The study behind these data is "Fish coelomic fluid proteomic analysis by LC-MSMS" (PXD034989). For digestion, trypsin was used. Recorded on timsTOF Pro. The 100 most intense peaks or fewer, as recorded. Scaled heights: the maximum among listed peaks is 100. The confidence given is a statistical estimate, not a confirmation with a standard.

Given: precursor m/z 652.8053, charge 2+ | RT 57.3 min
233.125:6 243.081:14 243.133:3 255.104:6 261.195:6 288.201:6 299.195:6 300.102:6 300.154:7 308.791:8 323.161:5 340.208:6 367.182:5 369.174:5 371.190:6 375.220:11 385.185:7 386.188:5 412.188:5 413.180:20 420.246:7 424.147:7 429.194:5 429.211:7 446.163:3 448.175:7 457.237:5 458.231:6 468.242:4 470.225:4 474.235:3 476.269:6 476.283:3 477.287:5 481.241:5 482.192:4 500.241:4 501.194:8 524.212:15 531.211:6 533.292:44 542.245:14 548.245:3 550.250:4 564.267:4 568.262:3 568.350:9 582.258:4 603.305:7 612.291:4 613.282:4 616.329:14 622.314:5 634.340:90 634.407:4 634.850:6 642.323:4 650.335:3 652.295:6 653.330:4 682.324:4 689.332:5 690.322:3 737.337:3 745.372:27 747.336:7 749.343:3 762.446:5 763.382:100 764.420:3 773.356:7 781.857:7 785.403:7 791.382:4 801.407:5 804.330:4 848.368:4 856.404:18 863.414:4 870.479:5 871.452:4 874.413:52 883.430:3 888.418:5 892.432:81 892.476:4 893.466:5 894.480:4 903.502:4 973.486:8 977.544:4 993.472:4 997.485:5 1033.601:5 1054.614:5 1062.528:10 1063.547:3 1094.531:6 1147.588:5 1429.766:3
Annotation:
- 243.08: b2
- 243.13: LE internal
- 300.10: b3
- 300.15: GLE internal
- 375.22: y3
- 413.18: b4
- 429.19: GLEE internal
- 476.27: y4
- 524.21: b5-H2O
- 533.29: y5
- 616.33: y6-H2O
- 634.34: y6
- 745.37: y7-H2O
- 763.38: y7
- 874.41: y8-H2O
- 892.43: y8
- 1062.53: y10
Putative peptide: (pyro)-QMGLEETGTLDK
Match confidence: confident, 99%
Modified residues: cyclisation to pyroglutamate on the N-terminus; Molecular formula: C54H89N13O22S; Precursor error: -0.4 ppm; Backbone bonds with an ion: 8 of 11; Precursor neutral mass: 1303.596 Da; Order taken from the database: Q1-M2, L10-K12